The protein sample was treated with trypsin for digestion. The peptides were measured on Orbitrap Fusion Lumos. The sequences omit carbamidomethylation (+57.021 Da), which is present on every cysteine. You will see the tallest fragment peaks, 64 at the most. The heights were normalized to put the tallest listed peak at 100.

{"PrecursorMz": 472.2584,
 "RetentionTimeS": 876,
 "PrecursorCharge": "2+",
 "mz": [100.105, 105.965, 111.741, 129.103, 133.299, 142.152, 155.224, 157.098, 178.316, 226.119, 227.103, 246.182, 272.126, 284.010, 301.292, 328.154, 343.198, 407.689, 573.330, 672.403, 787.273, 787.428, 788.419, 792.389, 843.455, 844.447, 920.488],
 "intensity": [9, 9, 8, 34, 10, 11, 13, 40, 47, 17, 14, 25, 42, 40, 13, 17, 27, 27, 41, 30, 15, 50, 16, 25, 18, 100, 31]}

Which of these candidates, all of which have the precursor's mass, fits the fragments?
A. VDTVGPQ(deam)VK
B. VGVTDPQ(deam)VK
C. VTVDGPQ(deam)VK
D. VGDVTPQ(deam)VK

Option D, VGDVTPQ(deam)VK. Matched b and y ions per candidate: 2 for A, 4 for B, 2 for C and 7 for D.

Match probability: 0.95
Fragment assignments: 129.10: a(2)+; 157.10: b(2)+; 227.10: int PQ(deam); 246.18: y(2)+; 272.13: b(3)+; 328.15: int TPQ(deam); 573.33: y(5)+; 672.40: y(6)+; 787.43: y(7)+; 844.45: y(8)+